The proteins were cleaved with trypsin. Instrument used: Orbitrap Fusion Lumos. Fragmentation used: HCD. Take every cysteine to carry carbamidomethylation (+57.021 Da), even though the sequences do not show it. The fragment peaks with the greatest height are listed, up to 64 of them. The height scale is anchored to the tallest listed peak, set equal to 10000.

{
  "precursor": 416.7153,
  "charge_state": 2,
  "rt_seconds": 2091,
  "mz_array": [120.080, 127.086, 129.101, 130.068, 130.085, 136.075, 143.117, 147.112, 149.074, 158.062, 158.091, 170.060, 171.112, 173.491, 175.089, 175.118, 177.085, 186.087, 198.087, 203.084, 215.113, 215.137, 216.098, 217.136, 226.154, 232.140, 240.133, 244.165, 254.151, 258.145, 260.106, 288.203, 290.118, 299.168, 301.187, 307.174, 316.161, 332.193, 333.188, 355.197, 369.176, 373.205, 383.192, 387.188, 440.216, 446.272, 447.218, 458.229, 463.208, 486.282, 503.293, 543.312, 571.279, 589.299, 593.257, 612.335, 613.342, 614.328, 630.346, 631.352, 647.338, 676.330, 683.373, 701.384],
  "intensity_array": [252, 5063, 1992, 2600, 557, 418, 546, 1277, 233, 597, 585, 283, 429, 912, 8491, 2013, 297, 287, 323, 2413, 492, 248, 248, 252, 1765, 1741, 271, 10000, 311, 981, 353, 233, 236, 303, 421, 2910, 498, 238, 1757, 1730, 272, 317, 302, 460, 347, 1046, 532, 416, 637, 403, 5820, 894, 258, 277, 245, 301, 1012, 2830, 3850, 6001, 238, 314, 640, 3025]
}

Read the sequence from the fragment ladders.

The precursor ion (m/z 416.7153, charge 2+) has a neutral mass of 831.416 Da.

y ions read from the C-terminal end; the starting point is water plus a proton (19.018):
y1 147.112: +128.094 = K
y2 244.165: +97.053 = P
y3 373.205: +129.040 = E
y5 543.312: +170.107 = a mass that would fit A + V, or G + L/I
y6 630.346: +87.034 = S
y7 701.384: +71.038 = A
Difference between MH+ and the last y ion: 131.04 = M

Series: b; read from: N-terminus; start: a proton (1.007):
b2 203.084: +202.077 = a mass that would fit A + M, or D + S, or T + T
b3 290.118: +87.034 = S

So far the sequence reads MAS(170.107 Da)EPK, with masses in place of the unread parts.

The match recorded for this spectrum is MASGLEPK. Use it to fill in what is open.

170.107: GL, 170.106 by calculation
Peptide mass: 831.416 Da (calculated).

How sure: very high, 99%
Explained peaks: 147.112 y1; 244.165 y2; 373.205 y3; 543.312 y5; 630.346 y6; 701.384 y7; 203.084 b2; 290.118 b3; 129.101 y1-H2O; 130.085 y1-NH3; 226.154 y2-H2O; 355.197 y3-H2O; 612.335 y6-H2O; 683.373 y7-H2O; 175.089 a2; 198.087 ASG-H2O internal; 216.098 ASG internal; 240.133 SGL-H2O internal; 258.145 SGL internal; 387.188 SGLE internal
Further peaks fit a co-eluting peptide: AMQGLTGR (2+), giving 175.118 y1; 232.140 y2; 333.188 y3; 446.272 y4; 503.293 y5; 631.352 y6